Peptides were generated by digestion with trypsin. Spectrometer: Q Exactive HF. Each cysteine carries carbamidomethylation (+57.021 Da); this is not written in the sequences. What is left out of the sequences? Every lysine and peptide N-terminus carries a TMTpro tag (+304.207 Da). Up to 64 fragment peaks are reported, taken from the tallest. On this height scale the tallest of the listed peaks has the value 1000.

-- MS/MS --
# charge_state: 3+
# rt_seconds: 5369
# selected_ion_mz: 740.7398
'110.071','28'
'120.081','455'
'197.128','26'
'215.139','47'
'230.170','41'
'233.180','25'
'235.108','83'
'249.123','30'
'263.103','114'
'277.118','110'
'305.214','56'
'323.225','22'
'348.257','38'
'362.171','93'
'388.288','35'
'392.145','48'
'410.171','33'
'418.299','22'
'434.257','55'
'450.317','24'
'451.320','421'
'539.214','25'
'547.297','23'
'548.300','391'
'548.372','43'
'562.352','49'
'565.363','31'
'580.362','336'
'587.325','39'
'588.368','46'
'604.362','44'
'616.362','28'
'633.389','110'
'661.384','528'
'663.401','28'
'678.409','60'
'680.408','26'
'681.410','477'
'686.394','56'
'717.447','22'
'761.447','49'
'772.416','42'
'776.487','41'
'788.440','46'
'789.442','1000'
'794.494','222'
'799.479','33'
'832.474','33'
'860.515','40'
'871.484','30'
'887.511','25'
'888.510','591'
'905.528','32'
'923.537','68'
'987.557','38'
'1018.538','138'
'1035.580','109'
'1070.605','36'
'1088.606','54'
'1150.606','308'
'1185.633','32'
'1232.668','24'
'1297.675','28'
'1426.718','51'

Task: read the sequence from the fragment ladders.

Precursor neutral mass is 2219.198 Da (m/z 740.7398, charge state 3+).

The y ladder begins at 19.018 (water plus a proton) and is read from the C-terminus:
y1 451.320: +432.302 = K(+304.21)
y2 580.362: +129.042 = E
y3 681.410: +101.048 = T
y4 794.494: +113.084 = L/I
y5 923.537: +129.043 = E
y6 1070.605: +147.068 = F
y7 1185.633: +115.028 = D
Difference between MH+ and the last y ion: 1034.57 = a gap, not read here

b series, reading in from the N-terminus, initial value a proton (1.007):
b1 434.257: +433.250 = E with the terminal +304.21
b2 548.300: +114.043 = N
b3 661.384: +113.084 = L/I
b4 789.442: +128.058 = Q
b5 888.510: +99.068 = V
b6 1035.580: +147.070 = F
b7 1150.606: +115.026 = D
b8 1297.675: +147.069 = F
b9 1426.718: +129.043 = E

The sequence assigned to this spectrum is ENIQVFDFELTEK, and its computed mass is 2219.197 Da. Telling L from I takes more than these masses.

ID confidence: very strong
Annotation: immonium F = 120.08 | internal LT-H2O = 197.13 | internal LT = 215.14 | internal FD-CO = 235.11 | internal FE-CO = 249.12 | internal FD = 263.10 | internal FE = 277.12 | tag ion = 305.21 | internal VFD = 362.17 | internal DFE = 392.15 | internal FDF = 410.17 | b1 = 434.26 | y1 = 451.32 | internal FDFE = 539.21 | b2 = 548.30 | y2-H2O = 562.35 | y2 = 580.36 | a3 = 633.39 | b3 = 661.38 | y3-H2O = 663.40 | y3 = 681.41 | a4 = 761.45 | b4-NH3 = 772.42 | y4-H2O = 776.49 | b4 = 789.44 | y4 = 794.49 | a5 = 860.52 | b5-NH3 = 871.48 | b5 = 888.51 | y5-H2O = 905.53 | y5 = 923.54 | b6 = 1035.58 | y6 = 1070.61 | b7 = 1150.61 | y7 = 1185.63 | b8 = 1297.68 | b9 = 1426.72